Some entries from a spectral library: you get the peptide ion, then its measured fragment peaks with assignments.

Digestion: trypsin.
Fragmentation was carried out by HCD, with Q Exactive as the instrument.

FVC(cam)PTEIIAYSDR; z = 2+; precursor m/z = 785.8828
110.072 / 6
120.081 / 15 <Imm-F>
129.103 / 4
133.043 / 17 <Imm-C(cam)>
136.076 / 6 <Imm-Y>
147.113 / 3
159.092 / 4
175.119 / 6 <y1>
201.088 / 3
218.060 / 3
219.150 / 11 <a2>
247.144 / 6 <b2>
260.197 / 4
268.166 / 3
290.151 / 10 <y2>
320.161 / 7
379.199 / 5
383.139 / 8
397.209 / 5
403.236 / 3
407.176 / 7 <b3>
419.230 / 3 <y7^2>
508.242 / 6
509.245 / 10
611.276 / 7 <y5>
621.343 / 3
639.353 / 4
653.810 / 3 <y11-H2O^2>
654.311 / 4 <y11-H2O^2+i>
662.815 / 8 <y11^2>
663.308 / 5
724.360 / 7 <y6>
757.391 / 3
767.451 / 41
768.436 / 100
837.452 / 6 <y7>
966.492 / 4 <y8>
1067.534 / 4 <y9>
1164.591 / 30 <y10>
1324.623 / 7 <y11>
How sure: 0.99

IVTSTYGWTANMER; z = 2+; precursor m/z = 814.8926
110.071 / 7
129.103 / 6
136.076 / 14 <Imm-Y>
171.077 / 9
175.119 / 19 <y1>
185.165 / 80 <a2>
201.123 / 8 <int(VT)>
213.160 / 64 <b2>
217.081 / 6
237.123 / 5
245.077 / 9
249.160 / 6
254.115 / 7
272.124 / 15
296.199 / 5 <b3-H2O>
301.517 / 4
304.164 / 5 <y2>
314.208 / 21 <b3>
383.230 / 8 <b4-H2O>
435.197 / 12
466.265 / 7
484.276 / 7 <b5-H2O>
549.244 / 8 <y4>
620.285 / 19 <y5>
649.286 / 25 <y11-H2O^2>
676.849 / 9
721.331 / 45 <y6>
768.331 / 6
768.836 / 8
797.391 / 6
849.385 / 8
857.395 / 13
907.413 / 34 <y7>
964.432 / 100 <y8>
1127.496 / 66 <y9>
1129.486 / 10
1228.546 / 28 <y10>
1297.542 / 7
1315.579 / 35 <y11>
1416.625 / 63 <y12>
How sure: 0.99

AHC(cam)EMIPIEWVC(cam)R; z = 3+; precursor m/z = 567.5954
101.072 / 7
102.056 / 9 <Imm-E>
110.072 / 10 <Imm-H>
120.081 / 31
136.076 / 11
159.092 / 10 <Imm-W>
175.119 / 9 <y1>
183.149 / 28 <int(IP-CO)>
185.092 / 8
209.104 / 7 <b2>
211.145 / 10 <int(IP)>
217.135 / 7
234.124 / 12
262.119 / 7
274.141 / 34
282.146 / 8
335.149 / 8 <y2>
340.186 / 7 <int(PIE)>
353.183 / 14
371.193 / 100
390.177 / 9
434.219 / 11 <y3>
480.241 / 9 <y7^2>
498.178 / 17 <b4>
504.217 / 12
518.264 / 6
600.281 / 10
617.306 / 20
620.298 / 29 <y4>
629.218 / 33 <b5>
670.424 / 9
714.302 / 7 <a6>
731.315 / 7
735.350 / 7
742.302 / 34 <b6>
747.326 / 8
749.340 / 50 <y5>
764.367 / 8
862.425 / 16 <y6>
959.479 / 24 <y7>
How sure: 0.99